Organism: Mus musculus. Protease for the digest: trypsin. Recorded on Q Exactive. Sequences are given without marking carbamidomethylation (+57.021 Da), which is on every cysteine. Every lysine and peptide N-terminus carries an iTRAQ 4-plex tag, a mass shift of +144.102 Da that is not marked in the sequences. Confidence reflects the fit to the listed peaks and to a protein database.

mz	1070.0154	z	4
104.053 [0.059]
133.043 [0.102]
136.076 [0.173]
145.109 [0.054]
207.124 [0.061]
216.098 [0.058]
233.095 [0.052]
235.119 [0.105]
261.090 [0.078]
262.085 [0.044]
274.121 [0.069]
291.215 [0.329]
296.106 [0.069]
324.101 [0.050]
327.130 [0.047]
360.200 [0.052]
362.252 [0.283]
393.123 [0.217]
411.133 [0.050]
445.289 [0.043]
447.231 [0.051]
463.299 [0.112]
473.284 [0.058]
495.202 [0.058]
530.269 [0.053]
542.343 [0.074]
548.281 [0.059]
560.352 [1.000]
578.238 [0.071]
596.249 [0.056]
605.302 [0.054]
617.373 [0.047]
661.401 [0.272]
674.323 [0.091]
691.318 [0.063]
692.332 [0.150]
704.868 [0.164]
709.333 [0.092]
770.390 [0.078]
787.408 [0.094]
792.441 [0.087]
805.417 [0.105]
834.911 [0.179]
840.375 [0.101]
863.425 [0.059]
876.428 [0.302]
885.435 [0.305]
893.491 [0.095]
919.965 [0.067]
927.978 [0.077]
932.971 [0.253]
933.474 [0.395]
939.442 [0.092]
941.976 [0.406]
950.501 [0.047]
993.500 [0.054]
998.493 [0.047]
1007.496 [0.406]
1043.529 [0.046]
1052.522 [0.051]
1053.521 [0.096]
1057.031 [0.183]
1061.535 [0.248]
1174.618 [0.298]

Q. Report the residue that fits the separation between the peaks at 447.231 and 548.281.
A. Observed difference: 101.050. Matching residue: threonine (T). Residue mass: 101.048.

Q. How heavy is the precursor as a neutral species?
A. 4276.032 Da, obtained as 4 × (m/z − 1.00728).

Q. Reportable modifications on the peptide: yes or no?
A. No reportable modification.

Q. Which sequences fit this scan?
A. SQSTGSLQQLPHMETLMVLCYSIMENTCTMTPTAK (secure, 99%)

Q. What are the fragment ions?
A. immonium M at 104.053, immonium C(cam) at 133.043, immonium Y at 136.076, whole tag at 145.109, internal-PH-CO at 207.124, internal-QS at 216.098, internal-TM at 233.095, internal-PH at 235.119, internal-ME at 261.090, internal-TC at 262.085, internal-LC at 274.121, y1 at 291.215, internal-CY-CO at 296.106, internal-CY at 324.101, b2 at 360.200, y2 at 362.252, internal-CTM at 393.123, internal-CYS at 411.133, y3-H2O at 445.289, b3 at 447.231, y3 at 463.299, internal-PHME at 495.202, b4-H2O at 530.269, y4-H2O at 542.343, b4 at 548.281, y4 at 560.352, internal-PHMET at 596.249, b5 at 605.302, y5 at 661.401, b6-H2O at 674.323, b6 at 692.332, b12++ at 704.868, internal-PHMETL at 709.333, b13++ at 770.390, b7-H2O at 787.408, y6 at 792.441, b7 at 805.417, b14++ at 834.911, b15-H2O++ at 876.428, b15++ at 885.435, y7 at 893.491, b16-H2O++ at 932.971, b8 at 933.474, b16++ at 941.976, b17-H2O++ at 998.493, b17++ at 1007.496, b9-H2O at 1043.529, y8 at 1053.521, b18++ at 1057.031, b9 at 1061.535, b10 at 1174.618

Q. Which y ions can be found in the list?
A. y1, y2, y3, y4, y5, y6, y7 and y8.

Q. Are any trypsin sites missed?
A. Zero missed sites.

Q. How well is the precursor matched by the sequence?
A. Since the calculated m/z is 1070.0138, the error works out to +1.5 ppm.

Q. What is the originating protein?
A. Acrosin-binding protein (Acrbp, Q3V140), residues 307 to 341.